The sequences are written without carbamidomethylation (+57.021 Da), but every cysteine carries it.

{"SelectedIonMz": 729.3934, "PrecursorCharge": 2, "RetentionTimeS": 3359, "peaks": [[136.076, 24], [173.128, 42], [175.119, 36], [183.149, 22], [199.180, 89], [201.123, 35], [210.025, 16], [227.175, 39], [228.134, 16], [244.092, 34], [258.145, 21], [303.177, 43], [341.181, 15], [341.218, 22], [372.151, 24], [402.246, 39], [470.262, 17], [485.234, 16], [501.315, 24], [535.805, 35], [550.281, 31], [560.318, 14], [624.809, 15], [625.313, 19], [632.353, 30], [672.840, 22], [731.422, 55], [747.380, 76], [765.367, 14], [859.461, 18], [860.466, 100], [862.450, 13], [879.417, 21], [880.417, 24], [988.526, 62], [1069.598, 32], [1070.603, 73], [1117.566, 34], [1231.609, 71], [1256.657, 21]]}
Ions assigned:
175.119,y1 +R
303.177,y3 +GA
402.246,y4 +V
501.315,y5 +V
632.353,y6 +M
747.380,y7 +D
860.466,y8 +L
988.526,y9 +Q
1117.566,y10 +E
1231.609,y11 +N
227.175,b2 +LI
341.218,b3 +N
470.262,b4 +E
550.281,y10-H2O(2+)
199.180,a2
228.134,internal-IN
244.092,internal-NE
372.151,internal-NEQ
485.234,internal-INEQ
Top hit: LINEQLDMVVGAR [confident]
Precursor mass error: +1.0 ppm; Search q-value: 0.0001; Protein's organism: Synechocystis sp.; Residues the ladder does not order: G11-A12

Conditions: Sample organism: Synechocystis sp. PCC 6803 substr. GT-S. Sample conditions: treatment: BS3 chemical cross-linking. The digestion used trypsin. Measurements were performed with Q Exactive HF as the instrument.